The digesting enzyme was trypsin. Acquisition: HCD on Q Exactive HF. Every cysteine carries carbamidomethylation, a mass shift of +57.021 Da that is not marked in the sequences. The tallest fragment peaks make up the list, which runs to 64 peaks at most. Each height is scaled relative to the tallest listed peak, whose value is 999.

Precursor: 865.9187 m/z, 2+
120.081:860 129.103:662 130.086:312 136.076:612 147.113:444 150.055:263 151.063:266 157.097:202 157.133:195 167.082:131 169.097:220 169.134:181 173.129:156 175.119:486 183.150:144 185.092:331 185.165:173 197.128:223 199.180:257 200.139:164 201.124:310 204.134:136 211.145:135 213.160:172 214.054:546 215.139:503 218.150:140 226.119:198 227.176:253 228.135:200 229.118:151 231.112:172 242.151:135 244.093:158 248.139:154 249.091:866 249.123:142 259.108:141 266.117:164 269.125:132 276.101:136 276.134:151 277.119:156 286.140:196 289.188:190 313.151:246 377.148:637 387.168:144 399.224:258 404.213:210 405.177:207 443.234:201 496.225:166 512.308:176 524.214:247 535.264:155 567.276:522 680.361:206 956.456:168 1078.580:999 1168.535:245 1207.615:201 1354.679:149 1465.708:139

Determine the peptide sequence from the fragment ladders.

The precursor, m/z 865.9187 with charge state 2+, has neutral mass 1729.823 Da.

The y series goes from the C-terminus, and its starting value is water plus a proton (19.018):
y1 147.113: +128.095 = K
y2 218.150: +71.037 = A
y3 289.188: +71.038 = A
y4 404.213: +115.025 = D
y5 567.276: +163.063 = Y
y6 680.361: +113.085 = L/I
y? 1078.580: +398.219 = unidentified residues
y? 1207.615: +129.035 = E
y? 1354.679: +147.064 = F
From the final y ion to the full peptide (MH+): 376.15 = unidentified residues

The b series is read from the N-terminus and starts from a proton (1.007):
b2 249.091: +248.084 = a mass that would fit M(+15.99) + T
b3 377.148: +128.057 = Q
b4 524.214: +147.066 = F

From these steps alone: <248.084>QFE<398.219>LYDAAK. I and L are not distinguished.

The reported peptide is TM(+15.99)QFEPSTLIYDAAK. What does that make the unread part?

248.084 = TM(+15.99) (calculated 248.083)
398.219 = PSTL (calculated 398.217)
Its calculated mass is 1729.823 Da, and the precursor gives 1729.823.

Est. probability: 99%
Peak annotations:
Imm-F: 120.08
y1-H2O: 129.10
y1-NH3: 130.09
Imm-Y: 136.08
y1: 147.11
b2-CH4SO: 185.09
internal TL-H2O: 197.13
internal LI-CO: 199.18
y2-H2O: 200.14
y2-NH3: 201.12
internal TL: 215.14
y2: 218.15
internal LI: 227.18
internal QF-CO: 248.14
b2: 249.09
internal FE-CO: 249.12
internal FE-H2O: 259.11
internal M(+15.99)Q: 276.10
internal QF: 276.13
internal FE: 277.12
internal PST: 286.14
y3: 289.19
b3-CH4SO: 313.15
b3: 377.15
internal QFE-H2O: 387.17
internal PSTL: 399.22
y4: 404.21
internal QFE: 405.18
a4: 496.23
internal PSTLI: 512.31
b4: 524.21
y5: 567.28
y6: 680.36
y10: 1078.58
y11: 1207.62
y12: 1354.68
y13-NH3: 1465.71